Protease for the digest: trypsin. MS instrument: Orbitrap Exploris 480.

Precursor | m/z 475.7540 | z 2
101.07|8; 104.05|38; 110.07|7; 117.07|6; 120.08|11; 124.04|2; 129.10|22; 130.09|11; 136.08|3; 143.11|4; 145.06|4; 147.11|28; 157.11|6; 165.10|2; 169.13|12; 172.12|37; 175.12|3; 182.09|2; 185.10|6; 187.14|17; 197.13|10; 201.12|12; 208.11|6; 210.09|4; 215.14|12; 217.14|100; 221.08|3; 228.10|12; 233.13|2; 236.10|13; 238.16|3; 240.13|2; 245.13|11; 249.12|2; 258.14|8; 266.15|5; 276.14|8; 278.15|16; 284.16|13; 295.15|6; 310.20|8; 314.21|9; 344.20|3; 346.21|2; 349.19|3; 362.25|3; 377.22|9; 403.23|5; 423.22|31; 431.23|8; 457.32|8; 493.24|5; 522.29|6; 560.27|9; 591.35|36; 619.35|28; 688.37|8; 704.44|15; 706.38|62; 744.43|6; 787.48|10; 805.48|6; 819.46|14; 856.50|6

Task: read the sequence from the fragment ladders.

The precursor at m/z 475.7540, charge 2+, has a neutral mass of 949.493 Da.

The y ladder begins at 19.018 (water plus a proton) and is read from the C-terminus:
y1 147.11: +128.09 = K
y3 423.22: +276.11 = a gap that could be E + F
y4 522.29: +99.07 = V
y5 619.35: +97.06 = P
y6 706.38: +87.03 = S
y7 819.46: +113.08 = L/I
Delta (MH+ - last y): 131.04 = M

Combined: MLSPV[276.11]K. These steps give only the mass of each gap. Leu and Ile weigh the same, so both are written L.

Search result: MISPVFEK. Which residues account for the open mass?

276.11 Da is FE, whose residues add up to 276.111.
The peptide's calculated mass is 949.494 Da.

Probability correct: 0.99
Fragment annotation: {"y1+ +K": 147.11, "y3+ +FE": 423.22, "y4+ +V": 522.29, "y5+ +P": 619.35, "y6+ +S": 706.38, "y7+ +I": 819.46, "b2+ +MI": 245.13, "y1-H2O+": 129.10, "y1-NH3+": 130.09, "y2-H2O+": 258.14, "y6-H2O+": 688.37, "a2+": 217.14, "int PV-CO": 169.13, "int PV": 197.13, "int IS": 201.12, "int SPV-H2O": 266.15, "int SPV": 284.16, "int PVF": 344.20, "int SPVF": 431.23, "imm(M)": 104.05, "imm(F)": 120.08}